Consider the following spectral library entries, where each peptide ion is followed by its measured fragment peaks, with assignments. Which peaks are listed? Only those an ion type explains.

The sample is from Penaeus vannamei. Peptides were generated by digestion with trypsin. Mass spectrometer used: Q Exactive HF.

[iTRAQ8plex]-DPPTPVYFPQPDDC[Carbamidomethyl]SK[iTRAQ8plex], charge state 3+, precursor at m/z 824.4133
136.076 Th, 9607 "immonium Y" / 420.234 Th, 10000 "b1" / 451.314 Th, 4374 "y1" / 492.282 Th, 1643 "int. PPTPV" / 513.246 Th, 3632 "y6^2+" / 697.377 Th, 2147 "b4-H2O" / 698.377 Th, 2180 "y3" / 715.391 Th, 2374 "b4" / 911.508 Th, 3216 "b6" / 1025.482 Th, 6288 "y6" /
1074.570 Th, 1801 "b7" / 1250.594 Th, 2012 "y8"
Certainty: 99%

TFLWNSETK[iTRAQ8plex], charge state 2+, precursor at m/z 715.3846
159.091 Th, 4468 "immonium W" / 221.128 Th, 8394 "a2" / 249.122 Th, 10000 "b2" / 272.174 Th, 1222 "int. LW-CO" / 300.169 Th, 1102 "int. LW" / 301.126 Th, 944 "int. WN" / 362.208 Th, 1897 "b3" / 451.315 Th, 4622 "y1" / 552.362 Th, 2983 "y2" / 681.405 Th, 1317 "y3" /
768.437 Th, 2827 "y4" / 865.453 Th, 959 "y5-NH3" / 882.479 Th, 3333 "y5"
Certainty: 99%

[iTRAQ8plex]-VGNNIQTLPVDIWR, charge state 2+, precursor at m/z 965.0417
175.119 Th, 4545 "y1" / 312.155 Th, 1778 "int. PVD" / 361.198 Th, 1270 "y2" / 376.282 Th, 2055 "a1" / 404.275 Th, 10000 "b1" / 461.296 Th, 1444 "b2" / 474.282 Th, 9063 "y3" / 575.340 Th, 1605 "b3" / 689.384 Th, 3118 "b4" / 785.432 Th, 5617 "y6" /
802.466 Th, 2001 "b5" / 898.520 Th, 1434 "y7" / 930.523 Th, 1448 "b6" / 956.540 Th, 2158 "precursor-NH3^2+" / 999.558 Th, 1707 "y8" / 1031.574 Th, 1379 "b7" / 1127.627 Th, 2497 "y9" / 1144.665 Th, 1785 "b8" / 1525.816 Th, 4763 "y13"
Certainty: 99%

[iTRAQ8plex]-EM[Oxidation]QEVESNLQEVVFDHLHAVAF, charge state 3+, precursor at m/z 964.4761
110.072 Th, 4946 "immonium H" / 166.086 Th, 2518 "y1" / 237.124 Th, 2744 "y2" / 242.149 Th, 2424 "int. AVA" / 434.252 Th, 5692 "b1" / 544.286 Th, 2590 "y5" / 581.288 Th, 3522 "b2" / 709.345 Th, 4122 "b3" / 774.391 Th, 2092 "b4-CH4SO" / 838.390 Th, 10000 "b4" /
937.457 Th, 8423 "b5" / 1066.499 Th, 6070 "b6" / 1155.596 Th, 2314 "y10" / 1267.575 Th, 5588 "b8" / 1380.660 Th, 2582 "b9"
Certainty: 99%